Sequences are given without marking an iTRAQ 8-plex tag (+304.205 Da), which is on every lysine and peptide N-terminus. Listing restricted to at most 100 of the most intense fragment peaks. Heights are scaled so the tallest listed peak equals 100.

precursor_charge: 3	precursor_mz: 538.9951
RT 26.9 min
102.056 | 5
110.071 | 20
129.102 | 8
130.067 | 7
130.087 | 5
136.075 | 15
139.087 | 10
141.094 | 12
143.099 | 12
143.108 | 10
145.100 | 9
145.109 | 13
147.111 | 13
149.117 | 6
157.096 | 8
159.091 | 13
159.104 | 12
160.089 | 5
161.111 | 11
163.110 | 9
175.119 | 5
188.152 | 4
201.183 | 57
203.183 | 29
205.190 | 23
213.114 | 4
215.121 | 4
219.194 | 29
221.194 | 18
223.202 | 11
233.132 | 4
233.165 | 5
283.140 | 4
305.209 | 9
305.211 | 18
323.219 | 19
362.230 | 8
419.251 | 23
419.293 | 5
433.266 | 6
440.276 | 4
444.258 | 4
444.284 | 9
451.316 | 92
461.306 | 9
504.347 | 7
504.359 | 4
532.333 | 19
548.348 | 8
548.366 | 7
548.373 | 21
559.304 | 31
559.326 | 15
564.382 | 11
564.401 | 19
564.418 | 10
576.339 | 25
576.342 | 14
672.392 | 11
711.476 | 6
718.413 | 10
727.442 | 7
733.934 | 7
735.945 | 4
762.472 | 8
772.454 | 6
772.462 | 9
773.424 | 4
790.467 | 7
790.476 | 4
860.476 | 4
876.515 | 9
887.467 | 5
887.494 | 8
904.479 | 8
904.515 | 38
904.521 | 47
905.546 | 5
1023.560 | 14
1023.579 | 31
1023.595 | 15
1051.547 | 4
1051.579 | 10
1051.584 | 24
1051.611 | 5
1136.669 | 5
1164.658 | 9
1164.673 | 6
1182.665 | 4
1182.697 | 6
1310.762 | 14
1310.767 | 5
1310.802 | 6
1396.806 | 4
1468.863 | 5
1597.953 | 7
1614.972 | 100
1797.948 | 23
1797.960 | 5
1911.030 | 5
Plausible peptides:
1. RDLTNFLK | very strong, 99%
Modified residues: only the fixed ones; Elemental formula: C59[13C]14H123N19[15N]2O19; Calculated monoisotopic mass: 1613.9714 Da; Precursor error: -4.9 ppm; Bonds covered: 6 of 7; From protein: Collagen type VI alpha 3 chain (COL6A3, A0ABI7X184); Residues: 2366-2373; Species: Felis catus; Precursor neutral mass: 1613.963 Da
Identified fragments: 451.316 is y1 | 564.401 is y2 | 711.476 is y3 | 461.306 is b1 | 576.339 is b2 | 790.476 is b4 | 904.515 is b5 | 1051.584 is b6 | 1164.673 is b7 | 1136.669 is y7-H2O | 559.304 is b2-NH3 | 672.392 is b3-NH3 | 772.462 is b4-H2O | 887.494 is b5-NH3 | 548.348 is a2 | 876.515 is a5 | 1023.595 is a6 | 1614.972 is parent | 305.211 is cleaved tag

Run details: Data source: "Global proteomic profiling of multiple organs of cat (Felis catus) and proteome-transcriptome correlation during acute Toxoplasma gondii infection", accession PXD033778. Sample source (organism): Felis catus. Sample details: time: 7 days post-infection. Proteins were digested with trypsin. Measurements were performed with TripleTOF 5600 as the instrument.